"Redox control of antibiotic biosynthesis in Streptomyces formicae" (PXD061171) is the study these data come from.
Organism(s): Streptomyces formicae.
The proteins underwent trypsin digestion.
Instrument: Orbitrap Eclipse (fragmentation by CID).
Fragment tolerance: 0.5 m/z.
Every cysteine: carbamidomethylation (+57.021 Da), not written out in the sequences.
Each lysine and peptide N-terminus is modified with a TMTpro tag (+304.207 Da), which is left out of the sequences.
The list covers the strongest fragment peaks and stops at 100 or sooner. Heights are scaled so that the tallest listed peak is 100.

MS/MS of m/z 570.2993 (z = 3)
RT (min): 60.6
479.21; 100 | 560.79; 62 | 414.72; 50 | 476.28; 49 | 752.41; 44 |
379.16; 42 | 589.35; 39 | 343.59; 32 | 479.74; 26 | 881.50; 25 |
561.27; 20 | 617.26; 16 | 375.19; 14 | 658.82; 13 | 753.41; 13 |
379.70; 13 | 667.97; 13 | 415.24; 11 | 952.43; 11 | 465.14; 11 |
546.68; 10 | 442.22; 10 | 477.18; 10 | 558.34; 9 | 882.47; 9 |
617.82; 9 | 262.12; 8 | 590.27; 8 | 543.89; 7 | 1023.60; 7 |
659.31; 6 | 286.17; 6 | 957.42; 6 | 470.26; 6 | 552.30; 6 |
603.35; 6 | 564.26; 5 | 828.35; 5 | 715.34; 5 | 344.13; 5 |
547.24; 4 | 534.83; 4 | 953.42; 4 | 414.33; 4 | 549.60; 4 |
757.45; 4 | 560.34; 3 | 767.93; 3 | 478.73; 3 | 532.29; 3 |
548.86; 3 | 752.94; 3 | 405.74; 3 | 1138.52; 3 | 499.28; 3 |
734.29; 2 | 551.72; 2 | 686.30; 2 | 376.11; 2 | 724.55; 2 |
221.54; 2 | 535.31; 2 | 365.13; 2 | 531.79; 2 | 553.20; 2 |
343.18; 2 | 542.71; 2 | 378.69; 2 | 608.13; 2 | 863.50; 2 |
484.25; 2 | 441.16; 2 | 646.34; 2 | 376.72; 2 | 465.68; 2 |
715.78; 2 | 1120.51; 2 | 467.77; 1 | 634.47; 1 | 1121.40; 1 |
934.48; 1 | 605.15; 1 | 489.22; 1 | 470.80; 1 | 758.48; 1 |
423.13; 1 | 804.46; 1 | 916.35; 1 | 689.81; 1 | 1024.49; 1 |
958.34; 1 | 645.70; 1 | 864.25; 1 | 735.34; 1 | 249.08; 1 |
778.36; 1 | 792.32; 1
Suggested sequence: HEDAAEYLTLSR - 0.99
PTMs: only the fixed ones
Formula: C68[13C]7H118N18[15N]2O25
Monoisotopic mass: 1707.8753 Da
Precursor mass error: +0.5 ppm
Explained intensity: 70%
Source protein: TraB protein (KY5_2571, A0A291Q7A6)
Position in protein: 180-191
Taxon: Streptomyces formicae
Residues the ladder does not order: none
Ions assigned: {"y2": 262.12, "b3^2": 343.59, "y3": 375.19, "y3 iso1": 376.11, "b4^2": 379.16, "a1": 414.33, "b5^2": 414.72, "b1": 442.22, "b6-H2O^2": 470.26, "y4": 476.28, "y4 iso1": 477.18, "b6^2": 479.21, "b7^2": 560.79, "y5": 589.35, "y5 iso1": 590.27, "b8^2": 617.26, "b9-H2O^2": 658.82, "b9^2": 667.97, "b3": 686.30, "b10^2": 724.55, "y6": 752.41, "b4": 757.45, "b4 iso1": 758.48, "b11^2": 767.93, "b5": 828.35, "y7": 881.50, "y7 iso1": 882.47, "y8": 952.43, "y8 iso1": 953.42, "b6": 957.42, "b6 iso1": 958.34, "y9": 1023.60, "y9 iso1": 1024.49, "y10": 1138.52}